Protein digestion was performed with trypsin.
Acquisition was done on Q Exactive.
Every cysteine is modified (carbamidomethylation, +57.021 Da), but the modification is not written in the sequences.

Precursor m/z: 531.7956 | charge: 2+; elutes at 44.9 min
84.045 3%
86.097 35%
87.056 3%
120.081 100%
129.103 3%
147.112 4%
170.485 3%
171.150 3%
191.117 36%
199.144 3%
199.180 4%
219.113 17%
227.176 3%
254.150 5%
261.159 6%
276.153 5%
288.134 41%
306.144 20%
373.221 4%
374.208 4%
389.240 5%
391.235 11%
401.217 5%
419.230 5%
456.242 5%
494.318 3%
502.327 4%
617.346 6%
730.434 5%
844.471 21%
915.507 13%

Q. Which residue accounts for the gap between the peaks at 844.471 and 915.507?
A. The gap equals 71.036 and corresponds to alanine (A), which has a residue mass of 71.037.

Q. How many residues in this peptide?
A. The peptide has 9 residues.

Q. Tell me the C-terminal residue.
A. K (lysine).

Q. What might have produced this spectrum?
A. FANLDLLEK 99%

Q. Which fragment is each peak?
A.
imm(E-H2O)	84.045
imm(L/I)	86.097
imm(N)	87.056
imm(F)	120.081
y1-H2O	129.103
y1	147.112
a2	191.117
int LL-CO	199.180
b2	219.113
int LL	227.176
y2	276.153
y3	389.240
int NLDL	456.242
y4	502.327
y5	617.346
y6	730.434
y7	844.471
y8	915.507